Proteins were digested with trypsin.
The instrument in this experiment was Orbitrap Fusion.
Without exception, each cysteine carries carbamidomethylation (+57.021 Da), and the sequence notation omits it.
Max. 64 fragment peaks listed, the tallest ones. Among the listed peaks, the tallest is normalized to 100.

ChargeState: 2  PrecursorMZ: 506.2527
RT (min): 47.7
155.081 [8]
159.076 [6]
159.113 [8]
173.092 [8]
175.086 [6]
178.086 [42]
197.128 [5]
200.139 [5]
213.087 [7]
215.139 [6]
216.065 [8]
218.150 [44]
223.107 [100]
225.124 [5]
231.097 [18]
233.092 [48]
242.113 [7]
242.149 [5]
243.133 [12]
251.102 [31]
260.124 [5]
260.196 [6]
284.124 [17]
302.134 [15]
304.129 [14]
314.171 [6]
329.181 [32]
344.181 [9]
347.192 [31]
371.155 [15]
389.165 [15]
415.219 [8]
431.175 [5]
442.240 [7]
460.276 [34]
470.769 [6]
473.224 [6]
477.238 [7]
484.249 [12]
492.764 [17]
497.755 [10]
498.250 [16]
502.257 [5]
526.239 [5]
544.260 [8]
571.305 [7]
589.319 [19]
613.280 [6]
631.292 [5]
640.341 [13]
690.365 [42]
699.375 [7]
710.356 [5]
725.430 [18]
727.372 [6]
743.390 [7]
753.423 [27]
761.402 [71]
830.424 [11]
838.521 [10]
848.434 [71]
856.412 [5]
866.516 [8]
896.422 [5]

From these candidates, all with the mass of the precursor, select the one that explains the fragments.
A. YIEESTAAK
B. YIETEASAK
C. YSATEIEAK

The answer is C.

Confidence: firm, 99%
Marked peaks: 218.15 -> y2+ | 347.19 -> y3+ | 460.28 -> y4+ | 589.32 -> y5+ | 690.37 -> y6+ | 761.40 -> y7+ | 848.43 -> y8+ | 251.10 -> b2+ | 200.14 -> y2-H2O+ | 329.18 -> y3-H2O+ | 571.31 -> y5-H2O+ | 743.39 -> y7-H2O+ | 830.42 -> y8-H2O+ | 233.09 -> b2-H2O+ | 304.13 -> b3-H2O+ | 223.11 -> a2+ | 155.08 -> int AT-H2O | 159.08 -> int SA | 173.09 -> int AT | 213.09 -> int TE-H2O | 215.14 -> int EI-CO | 225.12 -> int EI-H2O | 231.10 -> int TE | 242.11 -> int SAT-H2O | 243.13 -> int EI | 260.12 -> int SAT | 284.12 -> int ATE-H2O | 302.13 -> int ATE | 314.17 -> int IEA | 344.18 -> int TEI | 389.17 -> int SATE | 415.22 -> int ATEI | 473.22 -> int TEIE